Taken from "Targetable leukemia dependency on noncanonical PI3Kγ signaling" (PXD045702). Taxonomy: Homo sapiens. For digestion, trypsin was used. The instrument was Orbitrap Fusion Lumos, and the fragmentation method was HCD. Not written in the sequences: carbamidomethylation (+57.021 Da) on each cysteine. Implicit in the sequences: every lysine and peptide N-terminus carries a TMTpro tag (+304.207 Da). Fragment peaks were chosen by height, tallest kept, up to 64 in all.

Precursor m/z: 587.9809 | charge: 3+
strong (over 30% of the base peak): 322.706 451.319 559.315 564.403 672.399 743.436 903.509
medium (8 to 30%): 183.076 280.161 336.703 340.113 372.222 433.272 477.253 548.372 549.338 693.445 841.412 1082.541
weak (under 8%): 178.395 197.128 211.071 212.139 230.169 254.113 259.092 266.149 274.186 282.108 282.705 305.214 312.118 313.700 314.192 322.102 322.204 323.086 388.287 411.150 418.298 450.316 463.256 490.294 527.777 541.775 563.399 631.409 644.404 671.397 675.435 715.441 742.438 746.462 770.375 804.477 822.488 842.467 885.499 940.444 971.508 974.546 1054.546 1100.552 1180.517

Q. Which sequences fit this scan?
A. GAGS(+79.97)IAGASASPK
How sure: 90%
Other possibilities: n/a

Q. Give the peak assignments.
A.
| m/z | ion |
|---|---|
| 451.319 | y1 |
| 548.372 | y2 |
| 433.272 | b2 |
| 490.294 | b3 |
| 770.375 | b5 |
| 841.412 | b6 |
| 559.315 | b4-H3PO4 |
| 672.399 | b5-H3PO4 |
| 743.436 | b6-H3PO4 |
| 305.214 | tag ion |

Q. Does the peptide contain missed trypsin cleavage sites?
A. No, none.

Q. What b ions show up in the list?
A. b2, b3, b5 and b6.